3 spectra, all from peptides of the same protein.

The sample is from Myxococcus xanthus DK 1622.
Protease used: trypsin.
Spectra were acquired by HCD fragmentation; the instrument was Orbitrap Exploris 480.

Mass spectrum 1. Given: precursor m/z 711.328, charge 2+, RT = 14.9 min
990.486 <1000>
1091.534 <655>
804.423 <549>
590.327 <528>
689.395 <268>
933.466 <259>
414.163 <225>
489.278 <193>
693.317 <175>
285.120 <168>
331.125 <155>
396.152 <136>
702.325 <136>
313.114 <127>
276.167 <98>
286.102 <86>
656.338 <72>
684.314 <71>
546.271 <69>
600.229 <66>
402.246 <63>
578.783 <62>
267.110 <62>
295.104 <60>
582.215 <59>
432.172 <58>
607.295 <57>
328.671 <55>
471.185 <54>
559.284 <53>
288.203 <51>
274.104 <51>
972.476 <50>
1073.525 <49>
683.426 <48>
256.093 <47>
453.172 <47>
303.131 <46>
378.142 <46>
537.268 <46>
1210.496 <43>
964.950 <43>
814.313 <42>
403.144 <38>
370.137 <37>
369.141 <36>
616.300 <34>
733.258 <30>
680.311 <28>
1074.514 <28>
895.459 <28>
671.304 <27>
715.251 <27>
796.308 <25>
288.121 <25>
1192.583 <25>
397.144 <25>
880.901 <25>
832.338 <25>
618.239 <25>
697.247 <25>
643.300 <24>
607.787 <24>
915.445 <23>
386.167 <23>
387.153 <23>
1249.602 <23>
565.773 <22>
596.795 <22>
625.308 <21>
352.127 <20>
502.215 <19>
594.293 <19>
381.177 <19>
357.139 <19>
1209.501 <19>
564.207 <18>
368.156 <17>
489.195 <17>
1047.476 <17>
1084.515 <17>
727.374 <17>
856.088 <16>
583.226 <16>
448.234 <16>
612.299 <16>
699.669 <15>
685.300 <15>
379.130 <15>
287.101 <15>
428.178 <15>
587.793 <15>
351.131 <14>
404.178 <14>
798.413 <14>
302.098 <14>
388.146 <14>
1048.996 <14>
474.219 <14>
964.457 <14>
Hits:
#1 GDGTTGEDVTSNLR, probability 0.99
Peaks accounted for:
ion	m/z
y9	990.486
y10	1091.534
y7	804.423
y5	590.327
y6	689.395
y8	933.466
b5-H2O	414.163
y4	489.278
b4	331.125
precursor-H2O^2+	702.325
b4-H2O	313.114
y10^2+	546.271
b7-H2O	600.229
y3	402.246
b5	432.172
b6-H2O	471.185
y2	288.203
internal-DGT	274.104
y9-H2O	972.476
y10-H2O	1073.525
internal-DGT-H2O	256.093
a4	303.131
y10-H2O^2+	537.268
internal-TGED	403.144
y12-H2O^2+	616.300
b8	733.258
y10-NH3	1074.514
b8-H2O	715.251
internal-TGE	288.121
y11	1192.583
b9	832.338
b7	618.239
y12	1249.602
y11^2+	596.795
y12^2+	625.308
b6	489.195
y11-H2O^2+	587.793
a5	404.178
internal-GED	302.098

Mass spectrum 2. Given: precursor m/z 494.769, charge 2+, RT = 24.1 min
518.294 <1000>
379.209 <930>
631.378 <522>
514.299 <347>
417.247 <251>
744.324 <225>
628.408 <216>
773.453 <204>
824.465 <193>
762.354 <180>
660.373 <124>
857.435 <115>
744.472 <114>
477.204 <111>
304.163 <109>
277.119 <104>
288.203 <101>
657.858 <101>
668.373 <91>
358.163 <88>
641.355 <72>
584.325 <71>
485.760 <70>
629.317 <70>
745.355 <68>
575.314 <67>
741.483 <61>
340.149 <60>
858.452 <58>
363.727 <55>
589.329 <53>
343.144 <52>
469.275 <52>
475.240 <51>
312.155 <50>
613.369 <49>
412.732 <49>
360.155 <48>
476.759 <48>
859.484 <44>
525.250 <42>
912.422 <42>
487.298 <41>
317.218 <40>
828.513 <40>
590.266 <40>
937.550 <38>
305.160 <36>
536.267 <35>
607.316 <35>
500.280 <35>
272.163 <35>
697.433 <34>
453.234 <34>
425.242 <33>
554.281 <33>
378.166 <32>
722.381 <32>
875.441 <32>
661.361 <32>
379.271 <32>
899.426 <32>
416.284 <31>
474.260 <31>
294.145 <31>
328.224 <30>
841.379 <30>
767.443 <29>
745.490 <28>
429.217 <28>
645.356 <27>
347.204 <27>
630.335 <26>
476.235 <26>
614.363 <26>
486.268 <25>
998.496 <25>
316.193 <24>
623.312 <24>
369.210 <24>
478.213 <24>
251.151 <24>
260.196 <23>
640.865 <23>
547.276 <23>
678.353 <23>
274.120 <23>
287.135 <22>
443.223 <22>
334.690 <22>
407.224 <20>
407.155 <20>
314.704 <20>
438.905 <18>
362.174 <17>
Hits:
#1 EDLLTLER, probability 0.99
Peaks accounted for:
ion	m/z
y4	518.294
y5	631.378
y3	417.247
y2	304.163
b3	358.163
precursor-H2O^2+	485.760
b3-H2O	340.149
y6-H2O^2+	363.727
y5-H2O	613.369
y7	859.484
y4-H2O	500.280
b4-H2O	453.234
b5-H2O	554.281
internal-LLT	328.224
y5^2+	316.193
y2-NH3	287.135

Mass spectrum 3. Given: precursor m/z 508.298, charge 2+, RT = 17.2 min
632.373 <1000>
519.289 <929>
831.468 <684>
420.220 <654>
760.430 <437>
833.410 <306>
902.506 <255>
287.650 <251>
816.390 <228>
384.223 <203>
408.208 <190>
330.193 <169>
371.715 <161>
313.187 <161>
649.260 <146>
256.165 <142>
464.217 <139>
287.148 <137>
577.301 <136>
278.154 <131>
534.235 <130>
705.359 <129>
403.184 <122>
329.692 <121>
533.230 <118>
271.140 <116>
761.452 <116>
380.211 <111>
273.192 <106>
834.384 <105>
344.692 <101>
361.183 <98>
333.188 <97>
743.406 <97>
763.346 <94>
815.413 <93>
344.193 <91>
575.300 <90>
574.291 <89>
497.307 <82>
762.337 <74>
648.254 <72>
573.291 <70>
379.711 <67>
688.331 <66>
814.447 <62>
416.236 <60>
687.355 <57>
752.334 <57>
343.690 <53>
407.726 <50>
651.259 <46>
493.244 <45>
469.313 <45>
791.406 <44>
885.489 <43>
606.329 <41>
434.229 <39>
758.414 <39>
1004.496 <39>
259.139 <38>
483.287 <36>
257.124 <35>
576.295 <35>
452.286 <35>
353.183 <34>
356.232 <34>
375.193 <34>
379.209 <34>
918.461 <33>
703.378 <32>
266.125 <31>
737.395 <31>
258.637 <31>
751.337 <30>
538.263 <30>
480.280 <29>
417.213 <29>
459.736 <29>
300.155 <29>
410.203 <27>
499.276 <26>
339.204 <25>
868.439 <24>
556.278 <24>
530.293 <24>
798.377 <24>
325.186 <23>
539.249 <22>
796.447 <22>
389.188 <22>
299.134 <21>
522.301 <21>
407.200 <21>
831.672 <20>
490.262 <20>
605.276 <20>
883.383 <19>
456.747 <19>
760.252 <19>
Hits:
#1 LAAQLVSTGR, probability 0.99
Peaks accounted for:
ion	m/z
y6	632.373
y5	519.289
y8	831.468
y4	420.220
y7	760.430
y9	902.506
b4	384.223
y7-H2O^2+	371.715
b3	256.165
internal-AAQ	271.140
y3	333.188
y7-NH3	743.406
b5	497.307
y8-NH3	814.447
y8^2+	416.236
y8-NH3^2+	407.726
a5	469.313
a4	356.232
b5-NH3	480.280
Likely also present: AIQQLGEMK [z=2] - y2 278.154, b3 313.187, y4 464.217, y5 577.301, y6 705.359

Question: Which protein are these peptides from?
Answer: DNA ligase (ligA, Q1D0P7).

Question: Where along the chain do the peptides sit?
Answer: GDGTTGEDVTSNLR (139-152), LAAQLVSTGR (461-470), EDLLTLER (483-490).

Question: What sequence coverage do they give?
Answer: They account for 32 of the protein's 672 residues (5%).